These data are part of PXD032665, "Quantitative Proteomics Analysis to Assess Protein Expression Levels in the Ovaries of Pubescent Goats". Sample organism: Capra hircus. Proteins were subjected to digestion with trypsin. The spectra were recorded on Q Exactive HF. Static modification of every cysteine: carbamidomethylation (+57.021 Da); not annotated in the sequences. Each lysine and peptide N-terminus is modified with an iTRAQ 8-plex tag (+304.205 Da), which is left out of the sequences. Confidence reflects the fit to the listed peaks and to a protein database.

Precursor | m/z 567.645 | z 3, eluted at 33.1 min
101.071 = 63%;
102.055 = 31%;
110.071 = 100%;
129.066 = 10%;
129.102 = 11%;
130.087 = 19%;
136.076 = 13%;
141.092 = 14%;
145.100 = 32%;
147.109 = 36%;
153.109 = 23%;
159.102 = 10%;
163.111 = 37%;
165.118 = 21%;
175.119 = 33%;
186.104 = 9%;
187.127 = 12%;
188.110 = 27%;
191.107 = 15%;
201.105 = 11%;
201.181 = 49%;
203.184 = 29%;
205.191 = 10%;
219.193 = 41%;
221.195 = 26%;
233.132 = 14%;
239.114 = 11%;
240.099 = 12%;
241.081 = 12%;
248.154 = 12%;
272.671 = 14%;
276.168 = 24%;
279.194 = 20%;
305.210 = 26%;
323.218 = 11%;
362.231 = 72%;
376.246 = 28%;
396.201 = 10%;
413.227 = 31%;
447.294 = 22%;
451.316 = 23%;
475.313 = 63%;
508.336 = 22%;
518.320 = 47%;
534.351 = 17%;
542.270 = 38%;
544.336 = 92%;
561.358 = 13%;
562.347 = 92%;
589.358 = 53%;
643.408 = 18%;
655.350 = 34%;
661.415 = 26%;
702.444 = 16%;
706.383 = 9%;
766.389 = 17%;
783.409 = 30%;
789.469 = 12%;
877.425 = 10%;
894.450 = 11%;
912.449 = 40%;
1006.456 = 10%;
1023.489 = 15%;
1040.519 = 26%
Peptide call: GLSVQEQLEHTR (0.99)
Modifications: only the fixed ones
Formula: C65[13C]7H121N22[15N]O24
Backbone bonds with an ion: 11 of 11
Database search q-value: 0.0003
Stretches of unproven order: none
Labelled peaks: 110.071 immonium H | 544.336 b3-H2O | 562.347 b3 | 362.231 b1 | 101.071 immonium Q | 475.313 b2 | 912.449 y7 | 542.270 y4 | 655.350 y5 | 175.119 y1 | 413.227 y3 | 102.055 immonium E | 783.409 y6 | 661.415 b4 | 305.210 tag ion | 1040.519 y8 | 276.168 y2 | 643.408 b4-H2O | 766.389 y6-NH3 | 534.351 a3 | 1023.489 y8-NH3 | 789.469 b5 | 894.450 y7-H2O | 239.114 internal HT | 396.201 y3-NH3